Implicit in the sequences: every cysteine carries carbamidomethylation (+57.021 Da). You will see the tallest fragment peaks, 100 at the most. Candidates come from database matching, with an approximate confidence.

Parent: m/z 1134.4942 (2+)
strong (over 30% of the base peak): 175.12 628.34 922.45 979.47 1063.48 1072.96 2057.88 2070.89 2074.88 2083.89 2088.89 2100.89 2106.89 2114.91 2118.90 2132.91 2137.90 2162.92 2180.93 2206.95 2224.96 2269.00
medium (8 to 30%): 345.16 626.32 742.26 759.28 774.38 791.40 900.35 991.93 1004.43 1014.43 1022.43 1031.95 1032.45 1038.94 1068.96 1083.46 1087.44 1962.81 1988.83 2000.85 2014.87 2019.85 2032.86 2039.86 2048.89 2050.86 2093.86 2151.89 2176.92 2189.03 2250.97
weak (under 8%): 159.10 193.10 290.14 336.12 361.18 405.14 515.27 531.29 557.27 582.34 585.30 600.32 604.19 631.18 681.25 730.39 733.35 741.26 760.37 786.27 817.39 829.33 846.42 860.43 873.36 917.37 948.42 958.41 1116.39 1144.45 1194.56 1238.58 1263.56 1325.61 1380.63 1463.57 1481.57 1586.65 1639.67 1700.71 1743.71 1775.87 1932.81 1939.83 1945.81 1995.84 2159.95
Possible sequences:
1) DLYANTVLSGGTTMYPGIADR with an iron(III) ion in place of three protons (+52.911 Da); the site is not settled (confidence 0.20)
2) DLYANTVLSGGTTMYPGLADR, carrying an iron(III) ion in place of three protons (+52.911 Da) at an undetermined site (confidence 0.20)
The sequence fits with Ile and with Leu.
What each peak is under the best match:
175.12	y1
290.14	y2
361.18	y3
531.29	y5
628.34	y6
791.40	y7
922.45	y8
1238.58	y12
1325.61	y13
1087.44	b10
1144.45	b11
2093.86	b20
774.38	y7-NH3

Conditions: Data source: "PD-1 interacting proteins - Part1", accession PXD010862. Sample origin: Mus musculus. Recorded for this sample: material: CD4+ effector T cells; extract: Strep-Tactin affinity purification of PD-1 complexes. Proteolysis was carried out with trypsin. Acquired on Orbitrap Fusion Lumos. Note that fragments of known charge are reported as if singly charged.